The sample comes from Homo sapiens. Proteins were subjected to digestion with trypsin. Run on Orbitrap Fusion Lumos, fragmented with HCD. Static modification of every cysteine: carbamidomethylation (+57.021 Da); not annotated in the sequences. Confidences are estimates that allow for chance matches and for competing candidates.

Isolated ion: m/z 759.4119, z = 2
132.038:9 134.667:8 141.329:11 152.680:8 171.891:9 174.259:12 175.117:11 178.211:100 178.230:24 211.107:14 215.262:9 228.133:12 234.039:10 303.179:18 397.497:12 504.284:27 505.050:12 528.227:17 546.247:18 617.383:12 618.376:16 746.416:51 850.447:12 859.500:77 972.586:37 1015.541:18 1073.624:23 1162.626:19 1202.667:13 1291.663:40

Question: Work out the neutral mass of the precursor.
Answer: The expression (m/z − 1.00728) × 2 evaluates to 1516.809 Da.

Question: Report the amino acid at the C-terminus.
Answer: Arginine [R].

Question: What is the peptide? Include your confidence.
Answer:
#1 LSDETLLEISK(gg)R [99%]

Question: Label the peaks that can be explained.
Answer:
mz,ion
175.117,y1
504.284,y3
528.227,b5-H2O
546.247,b5
617.383,y4
746.416,y5
859.500,y6
972.586,y7
1073.624,y8
1202.667,y9

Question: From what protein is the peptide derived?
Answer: Hexokinase-2 (HK2, P52789), residues 31 to 42.

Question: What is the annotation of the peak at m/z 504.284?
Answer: m/z 504.284 is identified as y3, representing the last 3 residues (SKR), charge 1+.

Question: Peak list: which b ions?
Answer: b5.

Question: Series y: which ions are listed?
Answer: y1, y3, y4, y5, y6, y7, y8 and y9.